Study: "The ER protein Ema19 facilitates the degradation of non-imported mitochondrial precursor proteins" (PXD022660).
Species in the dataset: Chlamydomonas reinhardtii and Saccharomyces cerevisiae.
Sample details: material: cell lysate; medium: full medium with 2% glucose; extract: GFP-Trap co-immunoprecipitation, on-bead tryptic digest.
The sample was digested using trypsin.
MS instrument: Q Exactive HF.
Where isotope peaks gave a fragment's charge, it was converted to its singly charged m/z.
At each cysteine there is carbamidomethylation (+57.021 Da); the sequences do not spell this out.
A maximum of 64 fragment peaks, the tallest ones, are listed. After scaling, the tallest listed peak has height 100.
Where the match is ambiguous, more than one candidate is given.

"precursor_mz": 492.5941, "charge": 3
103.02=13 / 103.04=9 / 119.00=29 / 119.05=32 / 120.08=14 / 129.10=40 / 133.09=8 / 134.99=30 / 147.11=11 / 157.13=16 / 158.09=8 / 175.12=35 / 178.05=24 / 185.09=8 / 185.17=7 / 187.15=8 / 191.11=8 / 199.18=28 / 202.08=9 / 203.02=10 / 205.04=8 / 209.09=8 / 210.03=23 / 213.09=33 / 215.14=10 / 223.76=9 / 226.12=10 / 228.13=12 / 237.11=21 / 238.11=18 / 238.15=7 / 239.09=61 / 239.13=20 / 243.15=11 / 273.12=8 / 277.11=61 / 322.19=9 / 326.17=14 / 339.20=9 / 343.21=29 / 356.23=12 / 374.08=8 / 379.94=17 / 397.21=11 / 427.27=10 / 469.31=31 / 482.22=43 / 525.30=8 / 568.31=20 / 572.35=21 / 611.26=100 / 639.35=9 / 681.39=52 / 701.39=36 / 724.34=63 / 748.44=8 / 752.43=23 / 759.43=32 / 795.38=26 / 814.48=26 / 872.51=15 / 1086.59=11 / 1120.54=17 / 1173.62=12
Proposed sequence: LNKPDIAIECFR - 99%
Calculated mass: 1474.7602 Da; Precursor error: +0.2 ppm; Intensity explained: 35%; Bonds covered: 9 of 11; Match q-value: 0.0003; Protein: Coatomer subunit alpha (COP1, P53622); Residues: 1003-1014; Observed mass: 1474.760 Da
Peak identities: 611.26 (y4), 724.34 (y5), 681.39 (b6), 482.22 (y3), 175.12 (y1), 795.38 (y6), 752.43 (b7), 568.31 (b5), 1120.54 (y9), 326.17 (internal-PDI), 120.08 (imm. F), 228.13 (b2), 356.23 (b3), 397.21 (internal-PDIA), 322.19 (y2), 339.20 (b3-17), 158.09 (y1-17)